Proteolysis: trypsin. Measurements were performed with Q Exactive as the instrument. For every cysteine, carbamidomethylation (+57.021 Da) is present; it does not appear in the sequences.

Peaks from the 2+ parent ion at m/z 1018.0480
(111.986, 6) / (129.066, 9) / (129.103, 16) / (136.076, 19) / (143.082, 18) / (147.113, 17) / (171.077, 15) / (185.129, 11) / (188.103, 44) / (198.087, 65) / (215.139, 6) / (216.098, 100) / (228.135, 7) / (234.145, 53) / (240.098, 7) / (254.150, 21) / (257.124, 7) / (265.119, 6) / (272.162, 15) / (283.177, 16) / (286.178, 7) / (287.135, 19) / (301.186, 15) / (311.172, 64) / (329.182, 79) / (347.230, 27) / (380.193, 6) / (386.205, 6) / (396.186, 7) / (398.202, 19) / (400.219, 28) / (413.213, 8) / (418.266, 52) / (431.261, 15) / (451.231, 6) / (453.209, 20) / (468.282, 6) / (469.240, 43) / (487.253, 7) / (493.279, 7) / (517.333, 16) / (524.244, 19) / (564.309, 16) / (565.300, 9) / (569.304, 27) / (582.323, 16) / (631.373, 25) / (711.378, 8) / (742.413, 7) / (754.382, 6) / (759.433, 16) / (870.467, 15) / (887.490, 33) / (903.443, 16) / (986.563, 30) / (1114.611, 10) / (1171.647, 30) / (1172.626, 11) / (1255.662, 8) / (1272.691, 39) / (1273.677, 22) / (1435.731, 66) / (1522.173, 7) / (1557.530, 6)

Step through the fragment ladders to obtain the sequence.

The 2+ precursor at m/z 1018.0480 corresponds to a neutral mass of 2034.081 Da.

y ions: C-terminus first, starting mass water plus a proton (19.018):
y1 147.113: +128.095 = K
y2 234.145: +87.032 = S
y3 347.230: +113.085 = L/I
y4 418.266: +71.036 = A
y5 517.333: +99.067 = V
y6 631.373: +114.040 = N
y7 759.433: +128.060 = Q
y8 887.490: +128.057 = Q
y9 986.563: +99.073 = V
y10 1114.611: +128.048 = Q
y11 1171.647: +57.036 = G
y12 1272.691: +101.044 = T
Interval from the last y ion to the full peptide (MH+): 762.40 = an open gap

b series, read from the N-terminus, starting from a proton (1.007):
b2 216.098: +215.091 = possibly N + T, or Q + S
b3 329.182: +113.084 = L/I
b4 400.219: +71.037 = A
b5 487.253: +87.034 = S

The complement of y 1272.691 lies 276.15 from b 487.253: possibly L/I + Y

From these steps alone: {215.091}LAS{276.15}TGQVQQNVALSK. L stands for leucine or isoleucine, which have the same mass.

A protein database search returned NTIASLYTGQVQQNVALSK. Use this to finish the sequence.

215.091 Da is NT, whose residues add up to 215.091.
276.15 Da is LY, whose residues add up to 276.147.
Calculated mass 2034.075 Da; observed 2034.081 Da.

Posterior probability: 0.99
Peak annotations: 129.103 = y(1)-18 | 136.076 = immonium Y | 147.113 = y(1) | 185.129 = internal-IA | 188.103 = a(2) | 198.087 = b(2)-18 | 215.139 = internal-TI | 216.098 = b(2) | 228.135 = internal-QV | 234.145 = y(2) | 254.150 = internal-IAS-18 | 257.124 = internal-QQ | 265.119 = internal-YT | 272.162 = internal-IAS | 286.178 = internal-TIA | 287.135 = internal-TGQ | 301.186 = a(3) | 311.172 = b(3)-18 | 329.182 = b(3) | 347.230 = y(3) | 386.205 = internal-TGQV | 400.219 = b(4) | 413.213 = internal-GQVQ | 418.266 = y(4) | 469.240 = b(5)-18 | 487.253 = b(5) | 517.333 = y(5) | 582.323 = b(6)-18 | 631.373 = y(6) | 742.413 = y(7)-17 | 759.433 = y(7) | 870.467 = y(8)-17 | 887.490 = y(8) | 903.443 = b(9)-18 | 986.563 = y(9) | 1114.611 = y(10) | 1171.647 = y(11) | 1255.662 = y(12)-17 | 1272.691 = y(12) | 1435.731 = y(13)